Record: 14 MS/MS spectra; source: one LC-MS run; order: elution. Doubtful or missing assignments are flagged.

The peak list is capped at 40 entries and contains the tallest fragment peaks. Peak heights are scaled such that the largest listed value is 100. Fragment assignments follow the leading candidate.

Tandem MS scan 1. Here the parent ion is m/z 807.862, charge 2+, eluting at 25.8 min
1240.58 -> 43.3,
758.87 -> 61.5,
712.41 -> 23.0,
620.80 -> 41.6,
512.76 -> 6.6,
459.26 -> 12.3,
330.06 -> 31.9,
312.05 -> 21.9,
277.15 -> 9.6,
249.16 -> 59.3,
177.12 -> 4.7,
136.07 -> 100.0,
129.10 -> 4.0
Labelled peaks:
ion	m/z
y4+	459.26
y6+ +PR	712.41
b2+ +YI	277.15
y1-H2O+	129.10
y9-H3PO4++	512.76
y11-H3PO4+	1240.58
y11-H3PO4++	620.80
a2+	249.16
precursor-H3PO4++	758.87
Leading candidate: YISENES(ph)PRPSQK (85%)
Matched intensity: 62%
Protein match: Ubiquitin carboxyl-terminal hydrolase 1 (USP1, O94782)

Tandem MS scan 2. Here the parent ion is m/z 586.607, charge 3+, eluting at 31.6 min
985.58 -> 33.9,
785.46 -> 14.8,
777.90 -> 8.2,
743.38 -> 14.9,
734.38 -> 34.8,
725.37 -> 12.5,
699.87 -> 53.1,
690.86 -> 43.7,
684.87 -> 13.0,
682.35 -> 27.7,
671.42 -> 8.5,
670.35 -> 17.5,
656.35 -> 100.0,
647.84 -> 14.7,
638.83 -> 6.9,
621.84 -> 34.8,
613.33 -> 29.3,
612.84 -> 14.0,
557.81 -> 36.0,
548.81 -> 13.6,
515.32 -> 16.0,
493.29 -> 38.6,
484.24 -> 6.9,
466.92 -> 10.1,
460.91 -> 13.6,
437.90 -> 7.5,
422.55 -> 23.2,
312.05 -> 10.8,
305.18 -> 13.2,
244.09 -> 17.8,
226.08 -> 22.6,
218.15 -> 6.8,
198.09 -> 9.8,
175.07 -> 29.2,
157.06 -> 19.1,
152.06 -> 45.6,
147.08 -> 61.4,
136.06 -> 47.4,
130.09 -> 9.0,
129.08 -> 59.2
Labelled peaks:
ion	m/z
y2+ +AK	218.15
y3+ +S	305.18
y5+ +PL	515.32
y6+ +R	671.42
y7+ +N	785.46
y9+ +SL	985.58
y9++	493.29
y10++ +E	557.81
y11++ +Q	621.84
b2+ +SS	175.07
y1-NH3+	130.09
y10-H2O++	548.81
y11-H2O++	612.84
y11-NH3++	613.33
y12-H3PO4++	656.35
y13-H3PO4++	699.87
y14-H3PO4++	743.38
b2-H2O+	157.06
b3-H2O+	244.09
a2+	147.08
Leading candidate: SSSSS(ph)QESLNRPLSAK (95%)
Matched intensity: 56%
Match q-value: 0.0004
Protein match: CLIP-associating protein 1 (CLASP1, Q7Z460)

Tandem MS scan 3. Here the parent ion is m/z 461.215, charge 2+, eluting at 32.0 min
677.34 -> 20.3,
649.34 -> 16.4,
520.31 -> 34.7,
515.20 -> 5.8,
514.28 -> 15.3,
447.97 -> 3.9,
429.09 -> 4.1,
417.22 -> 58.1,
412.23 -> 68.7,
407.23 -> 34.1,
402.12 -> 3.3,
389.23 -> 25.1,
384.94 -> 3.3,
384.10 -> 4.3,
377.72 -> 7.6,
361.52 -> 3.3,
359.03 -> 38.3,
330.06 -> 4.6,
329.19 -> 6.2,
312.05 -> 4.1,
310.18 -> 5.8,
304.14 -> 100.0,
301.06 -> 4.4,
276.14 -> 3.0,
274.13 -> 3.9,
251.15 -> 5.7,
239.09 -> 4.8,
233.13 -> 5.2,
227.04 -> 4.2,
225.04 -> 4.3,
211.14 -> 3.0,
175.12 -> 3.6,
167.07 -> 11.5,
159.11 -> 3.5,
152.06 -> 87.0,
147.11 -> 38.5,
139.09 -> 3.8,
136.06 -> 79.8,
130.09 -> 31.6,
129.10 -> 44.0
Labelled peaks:
ion	m/z
y1+ +K	147.11
y2+ +Y	310.18
y3+ +P	407.23
y4+ +I	520.31
y5++ +H	329.19
y6++ +P	377.72
b3+ +S(ph)PH	402.12
b4+ +I	515.20
y1-H2O+	129.10
y1-NH3+	130.09
b3-H3PO4+	304.14
b4-H3PO4+	417.22
b5-H3PO4+	514.28
b6-H3PO4+	677.34
precursor-H3PO4++	412.23
internal-IP	211.14
internal-HI	251.15
Leading candidate: S(ph)PHIPYK (99%)
Matched intensity: 60%
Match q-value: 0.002
Protein match: Ubiquitin carboxyl-terminal hydrolase 22 (USP22, Q9UPT9)

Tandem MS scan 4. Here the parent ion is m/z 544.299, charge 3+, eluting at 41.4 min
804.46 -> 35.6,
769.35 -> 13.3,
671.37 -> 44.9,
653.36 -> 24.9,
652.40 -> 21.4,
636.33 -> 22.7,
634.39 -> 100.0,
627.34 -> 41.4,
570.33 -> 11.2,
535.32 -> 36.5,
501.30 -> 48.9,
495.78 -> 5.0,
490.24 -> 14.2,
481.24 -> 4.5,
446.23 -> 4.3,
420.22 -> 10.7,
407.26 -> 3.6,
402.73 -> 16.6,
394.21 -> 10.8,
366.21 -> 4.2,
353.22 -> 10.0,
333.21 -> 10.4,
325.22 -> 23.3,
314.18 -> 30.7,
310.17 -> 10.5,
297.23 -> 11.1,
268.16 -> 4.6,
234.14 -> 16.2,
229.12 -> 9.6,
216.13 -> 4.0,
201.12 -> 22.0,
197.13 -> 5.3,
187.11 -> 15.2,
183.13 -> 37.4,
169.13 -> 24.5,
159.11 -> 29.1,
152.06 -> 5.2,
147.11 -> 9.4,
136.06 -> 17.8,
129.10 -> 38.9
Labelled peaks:
ion	m/z
y1+ +K	147.11
y2+ +S	234.14
y3+ +V	333.21
y5+ +PA	501.30
y7+ +TS(ph)	769.35
y9++ +PI	490.24
b2+ +EV	229.12
b6+	652.40
y1-H2O+	129.10
y2-H2O+	216.13
y6-H3PO4+	570.33
y7-H3PO4+	671.37
y9-H2O++	481.24
b3-H2O+	310.17
b5-H2O+	535.32
b5-H2O++	268.16
b6-H2O+	634.39
a2+	201.12
internal-VS-CO	159.11
internal-PV-CO	169.13
internal-VS	187.11
internal-PV	197.13
internal-VKP	325.22
internal-PVPI	407.26
Leading candidate: EVVKPVPITS(ph)PAVSK (90%); or EVVKPVPIT(ph)SPAVSK (10%)
The doubt is over which residue is modified.
Matched intensity: 64%
Protein match: PDZ and LIM domain protein 5 (PDLIM5, Q96HC4)

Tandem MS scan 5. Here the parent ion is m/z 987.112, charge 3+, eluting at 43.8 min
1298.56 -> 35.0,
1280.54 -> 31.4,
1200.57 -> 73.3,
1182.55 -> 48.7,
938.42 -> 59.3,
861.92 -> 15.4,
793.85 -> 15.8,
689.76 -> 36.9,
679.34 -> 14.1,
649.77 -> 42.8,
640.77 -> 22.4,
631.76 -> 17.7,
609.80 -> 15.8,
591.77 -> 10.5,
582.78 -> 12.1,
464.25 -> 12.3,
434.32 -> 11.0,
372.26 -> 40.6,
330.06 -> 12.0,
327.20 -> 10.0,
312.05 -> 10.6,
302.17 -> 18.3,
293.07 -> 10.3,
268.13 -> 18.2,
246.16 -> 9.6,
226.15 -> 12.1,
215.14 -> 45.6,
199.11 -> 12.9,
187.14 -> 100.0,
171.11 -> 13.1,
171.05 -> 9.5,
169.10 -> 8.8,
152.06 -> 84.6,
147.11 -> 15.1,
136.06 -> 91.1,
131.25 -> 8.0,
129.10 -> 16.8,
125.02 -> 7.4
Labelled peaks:
ion	m/z
y1+ +K	147.11
y3+ +PK	372.26
y11+	1298.56
y11++	649.77
b2+ +TL	215.14
b3+ +S	302.17
y1-H2O+	129.10
y11-H3PO4+	1200.57
y11-H2O+	1280.54
y11-H2O++	640.77
a2+	187.14
internal-PA	169.10
internal-GI	171.11
internal-PT	199.11
internal-PK	226.15
Leading candidate: TLSPT(ph)PASATAPTSQGIPTSDEEST(ph)PKK (15%); or TLSPTPASATAPTS(ph)QGIPTSDEEST(ph)PKK (5%); or TLSPT(ph)PASATAPTSQGIPTSDEES(ph)TPKK (5%); or TLSPTPAS(ph)ATAPTSQGIPTSDEEST(ph)PKK (5%)
The doubt is over which residue is modified.

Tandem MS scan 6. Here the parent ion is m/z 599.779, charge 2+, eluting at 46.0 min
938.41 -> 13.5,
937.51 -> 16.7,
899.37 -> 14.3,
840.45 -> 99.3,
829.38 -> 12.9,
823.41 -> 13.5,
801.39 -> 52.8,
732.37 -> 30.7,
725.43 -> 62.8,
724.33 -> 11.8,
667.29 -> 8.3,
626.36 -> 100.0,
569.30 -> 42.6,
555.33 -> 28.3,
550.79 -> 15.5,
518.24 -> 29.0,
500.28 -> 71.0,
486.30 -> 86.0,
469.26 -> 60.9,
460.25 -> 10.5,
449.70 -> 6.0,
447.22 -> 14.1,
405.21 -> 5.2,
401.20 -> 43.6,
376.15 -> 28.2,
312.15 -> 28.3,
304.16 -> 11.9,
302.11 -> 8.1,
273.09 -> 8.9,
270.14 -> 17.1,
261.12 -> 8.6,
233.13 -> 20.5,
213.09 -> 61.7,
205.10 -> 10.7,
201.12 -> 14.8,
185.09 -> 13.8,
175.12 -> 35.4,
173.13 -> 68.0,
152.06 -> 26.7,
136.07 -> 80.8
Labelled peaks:
ion	m/z
y1+ +R	175.12
y4+ +PTL	486.30
y6+ +AS(ph)	724.33
y7+ +V	823.41
y9++ +PD	518.24
b2+ +YP	261.12
b3+ +D	376.15
y5-H3PO4+	555.33
y6-H3PO4+	626.36
y7-H3PO4+	725.43
y8-H3PO4+	840.45
y9-H3PO4+	937.51
y9-H3PO4++	469.26
a2+	233.13
precursor-H3PO4++	550.79
internal-PD-CO	185.09
internal-PD	213.09
internal-PDV	312.15
imm. Y	136.07
Leading candidate: YPDVAS(ph)PTLR (99%)
Matched intensity: 62%
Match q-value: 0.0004
Protein match: Neuron navigator 2 (NAV2, Q8IVL1)

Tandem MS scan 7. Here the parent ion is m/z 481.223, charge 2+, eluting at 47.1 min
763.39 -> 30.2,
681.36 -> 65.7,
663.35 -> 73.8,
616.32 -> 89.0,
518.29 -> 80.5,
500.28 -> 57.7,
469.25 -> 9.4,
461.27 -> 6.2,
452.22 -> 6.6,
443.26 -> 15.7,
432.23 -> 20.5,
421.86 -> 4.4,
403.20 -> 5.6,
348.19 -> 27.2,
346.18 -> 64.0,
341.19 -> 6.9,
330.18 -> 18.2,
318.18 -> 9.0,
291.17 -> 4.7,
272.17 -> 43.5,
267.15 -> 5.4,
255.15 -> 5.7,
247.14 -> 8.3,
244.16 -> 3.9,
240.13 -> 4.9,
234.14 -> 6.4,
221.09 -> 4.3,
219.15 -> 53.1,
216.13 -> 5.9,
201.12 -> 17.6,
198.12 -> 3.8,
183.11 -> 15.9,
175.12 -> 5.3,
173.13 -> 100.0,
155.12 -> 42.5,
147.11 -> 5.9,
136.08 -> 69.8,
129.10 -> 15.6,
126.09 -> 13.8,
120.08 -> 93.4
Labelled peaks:
ion	m/z
y1+ +K	147.11
y2+ +S	234.14
y3+ +G	291.17
y4+ +G	348.19
y5+ +L	461.27
y6+ +G	518.29
y7+ +Y	681.36
y1-H2O+	129.10
y2-H2O+	216.13
y4-H2O+	330.18
y5-H2O+	443.26
y6-H2O+	500.28
y7-H2O+	663.35
b2-H3PO4+	183.11
b3-H3PO4+	346.18
b4-H3PO4+	403.20
precursor-H3PO4++	432.23
internal-YG	221.09
imm. Y	136.08
Leading candidate: S(ph)LYGLGGSK (99%)
Matched intensity: 50%

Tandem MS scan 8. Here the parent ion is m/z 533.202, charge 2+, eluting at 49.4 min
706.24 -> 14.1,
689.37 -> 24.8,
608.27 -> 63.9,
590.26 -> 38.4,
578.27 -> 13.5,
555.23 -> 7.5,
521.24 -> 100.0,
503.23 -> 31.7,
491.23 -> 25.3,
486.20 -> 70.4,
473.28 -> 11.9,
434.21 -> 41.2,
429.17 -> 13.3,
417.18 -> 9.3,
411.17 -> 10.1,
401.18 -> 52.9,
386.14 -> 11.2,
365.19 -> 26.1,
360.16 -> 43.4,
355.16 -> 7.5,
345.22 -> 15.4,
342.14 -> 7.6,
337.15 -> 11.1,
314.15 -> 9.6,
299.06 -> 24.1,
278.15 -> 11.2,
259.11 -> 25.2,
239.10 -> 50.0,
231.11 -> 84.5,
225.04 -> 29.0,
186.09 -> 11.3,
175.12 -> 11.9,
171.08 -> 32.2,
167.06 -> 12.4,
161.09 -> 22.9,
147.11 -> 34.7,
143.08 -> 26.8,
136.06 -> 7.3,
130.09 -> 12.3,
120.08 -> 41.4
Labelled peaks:
ion	m/z
y1+ +K	147.11
y2+ +M	278.15
y3+ +S	365.19
y6+ +SSS(ph)	706.24
b2+ +(pyro)-QF	259.11
b3+ +T	360.16
y1-NH3+	130.09
y4-H3PO4+	434.21
y5-H3PO4+	521.24
y6-H3PO4+	608.27
y7-H3PO4++	355.16
b3-H2O+	342.14
b4-H2O+	429.17
a2+	231.11
imm. F	120.08
Leading candidate: (pyro)-QFTSSS(ph)SMK (75%); or (pyro)-QFTSS(ph)SSMK (10%); or (pyro)-QFTS(ph)SSSMK (5%); or (pyro)-QFTSSSS(ph)MK (5%)
The doubt is over which residue is modified.

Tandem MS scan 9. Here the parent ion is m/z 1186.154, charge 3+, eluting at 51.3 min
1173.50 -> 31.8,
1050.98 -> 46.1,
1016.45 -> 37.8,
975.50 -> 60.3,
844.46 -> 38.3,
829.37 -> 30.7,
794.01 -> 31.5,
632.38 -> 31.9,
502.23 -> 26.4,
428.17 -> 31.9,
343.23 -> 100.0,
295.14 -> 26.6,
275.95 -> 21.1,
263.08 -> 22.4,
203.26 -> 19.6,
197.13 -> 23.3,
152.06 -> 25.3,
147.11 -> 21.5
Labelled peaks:
ion	m/z
y1+ +K	147.11
y3+ +PV	343.23
y7+	844.46
y8+ +M	975.50
y18++	1016.45
y19-H3PO4++	1050.98
b4-H2O+	295.14
internal-PV	197.13
internal-PSQD	428.17
Leading candidate: GAPSQDDESGGIEDS(ph)PDRGAC(cam)STPDMPQFEPVK (50%)

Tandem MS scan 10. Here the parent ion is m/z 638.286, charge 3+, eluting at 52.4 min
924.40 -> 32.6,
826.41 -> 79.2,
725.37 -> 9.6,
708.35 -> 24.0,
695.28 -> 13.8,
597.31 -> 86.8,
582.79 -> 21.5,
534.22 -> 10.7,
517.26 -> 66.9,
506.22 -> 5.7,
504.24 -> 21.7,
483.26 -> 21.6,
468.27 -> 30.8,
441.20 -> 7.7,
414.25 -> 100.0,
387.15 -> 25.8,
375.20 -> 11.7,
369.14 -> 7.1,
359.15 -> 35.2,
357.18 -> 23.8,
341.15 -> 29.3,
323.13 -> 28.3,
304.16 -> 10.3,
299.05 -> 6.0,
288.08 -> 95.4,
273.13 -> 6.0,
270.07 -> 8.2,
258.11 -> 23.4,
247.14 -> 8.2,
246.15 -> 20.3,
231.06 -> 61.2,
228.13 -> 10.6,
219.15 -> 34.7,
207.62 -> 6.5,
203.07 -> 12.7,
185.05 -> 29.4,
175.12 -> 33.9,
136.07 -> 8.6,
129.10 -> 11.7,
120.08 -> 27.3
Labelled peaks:
ion	m/z
y1+ +R	175.12
y2+ +A	246.15
y4+ +PA	414.25
y4++	207.62
y6+ +NS(ph)	695.28
y8+ +TQ	924.40
b2+ +DD	231.06
b3+ +G	288.08
b4+ +V	387.15
b5+ +F	534.22
y5-H3PO4+	483.26
y6-H3PO4+	597.31
y7-H3PO4+	725.37
y8-H3PO4+	826.41
b3-H2O+	270.07
b4-H2O+	369.14
a2+	203.07
a4+	359.15
internal-VF-CO	219.15
internal-VQ	228.13
internal-VF	247.14
internal-QE	258.11
internal-GVF	304.16
internal-VQE	357.18
internal-FVQ	375.20
internal-FVQE	504.24
imm. F	120.08
Leading candidate: DDGVFVQEVTQNS(ph)PAAR (99%)
Matched intensity: 75%
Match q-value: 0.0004
Protein match: Neuroblast differentiation-associated protein AHNAK (AHNAK, Q09666)

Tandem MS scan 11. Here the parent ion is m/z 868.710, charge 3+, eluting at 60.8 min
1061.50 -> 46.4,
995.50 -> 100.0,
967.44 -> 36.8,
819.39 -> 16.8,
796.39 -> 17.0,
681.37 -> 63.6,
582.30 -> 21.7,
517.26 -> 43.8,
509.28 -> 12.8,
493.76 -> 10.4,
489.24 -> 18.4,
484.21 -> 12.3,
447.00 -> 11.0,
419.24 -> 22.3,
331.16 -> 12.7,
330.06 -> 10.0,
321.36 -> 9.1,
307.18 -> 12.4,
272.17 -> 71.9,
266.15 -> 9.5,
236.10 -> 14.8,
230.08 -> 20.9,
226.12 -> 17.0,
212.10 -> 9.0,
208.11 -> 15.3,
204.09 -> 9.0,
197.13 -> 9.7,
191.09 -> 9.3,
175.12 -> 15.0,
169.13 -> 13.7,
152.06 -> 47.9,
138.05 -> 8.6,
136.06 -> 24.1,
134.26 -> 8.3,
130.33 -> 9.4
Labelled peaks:
ion	m/z
y1+ +R	175.12
y2+ +P	272.17
y3+ +F	419.24
y4+ +Y	582.30
y5+ +V	681.37
y6+ +D	796.39
y8+ +QA	995.50
y8-H2O++	489.24
b10-H3PO4+	1061.50
internal-PV-CO	169.13
internal-PV	197.13
Leading candidate: LDDGHLNNS(ph)LSS(ph)PVQADVYFPR (55%); or LDDGHLNNSLS(ph)S(ph)PVQADVYFPR (25%); or LDDGHLNNS(ph)LS(ph)SPVQADVYFPR (10%)
The doubt is over which residue is modified.
Protein match: Galectin-related protein (LGALSL, Q3ZCW2)

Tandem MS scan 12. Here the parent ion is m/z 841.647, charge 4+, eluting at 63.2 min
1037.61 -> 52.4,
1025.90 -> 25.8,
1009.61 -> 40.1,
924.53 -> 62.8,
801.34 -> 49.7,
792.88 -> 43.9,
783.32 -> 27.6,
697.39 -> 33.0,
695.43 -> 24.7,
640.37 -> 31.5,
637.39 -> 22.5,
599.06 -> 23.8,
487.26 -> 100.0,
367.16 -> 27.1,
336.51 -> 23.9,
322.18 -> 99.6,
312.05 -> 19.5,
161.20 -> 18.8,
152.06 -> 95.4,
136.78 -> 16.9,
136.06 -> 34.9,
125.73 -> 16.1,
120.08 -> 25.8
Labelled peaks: no ion series assigned
Leading candidate: unknown

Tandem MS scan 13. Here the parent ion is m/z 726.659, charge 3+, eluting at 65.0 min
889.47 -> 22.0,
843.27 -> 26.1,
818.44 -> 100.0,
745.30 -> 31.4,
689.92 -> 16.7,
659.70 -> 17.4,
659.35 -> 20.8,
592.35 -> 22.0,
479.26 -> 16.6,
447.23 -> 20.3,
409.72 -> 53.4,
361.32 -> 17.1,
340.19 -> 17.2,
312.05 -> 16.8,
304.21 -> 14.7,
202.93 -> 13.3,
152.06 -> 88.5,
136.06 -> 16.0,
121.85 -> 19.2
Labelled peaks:
ion	m/z
y4+	479.26
y5+ +L	592.35
y7+ +PE	818.44
y7++	409.72
y12++	659.35
b7-H2O+	843.27
internal-PEL	340.19
Leading candidate: LDTFC(cam)GS(ph)PPYAAPELFQGK (60%); or LDT(ph)FC(cam)GSPPYAAPELFQGK (25%)
The doubt is over which residue is modified.

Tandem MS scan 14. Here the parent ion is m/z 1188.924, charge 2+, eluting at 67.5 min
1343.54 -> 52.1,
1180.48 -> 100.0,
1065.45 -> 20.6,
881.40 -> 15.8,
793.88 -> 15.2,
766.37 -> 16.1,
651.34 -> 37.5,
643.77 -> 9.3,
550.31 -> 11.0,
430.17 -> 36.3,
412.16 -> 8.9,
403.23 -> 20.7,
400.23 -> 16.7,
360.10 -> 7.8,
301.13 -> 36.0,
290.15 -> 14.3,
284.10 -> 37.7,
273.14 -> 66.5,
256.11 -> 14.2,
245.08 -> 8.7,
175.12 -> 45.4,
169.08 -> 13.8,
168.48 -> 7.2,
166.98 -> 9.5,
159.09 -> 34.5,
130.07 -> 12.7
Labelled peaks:
ion	m/z
y1+ +R	175.12
y2+ +D	290.15
y3+ +L	403.23
y4+ +F	550.31
y5+ +T	651.34
y6+ +D	766.37
y7+ +D	881.40
b2+ +NW	301.13
b3+ +E	430.17
y9-H3PO4+	1065.45
y10-H3PO4+	1180.48
y11-H3PO4+	1343.54
b2-NH3+	284.10
b3-H2O+	412.16
a2+	273.14
internal-ED	245.08
internal-DED	360.10
imm. W	159.09
Leading candidate: NWEDEDFYDS(ph)DDDTFLDR (99%)
Matched intensity: 85%
Protein match: Kanadaptin (SLC4A1AP, Q9BWU0)

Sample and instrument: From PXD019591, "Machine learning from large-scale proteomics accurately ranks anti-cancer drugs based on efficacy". This one is from Homo sapiens. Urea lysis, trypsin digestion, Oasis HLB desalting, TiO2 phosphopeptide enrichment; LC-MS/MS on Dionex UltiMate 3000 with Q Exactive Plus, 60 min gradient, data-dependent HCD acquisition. Protease used: trypsin. The instrument used was Q Exactive Plus.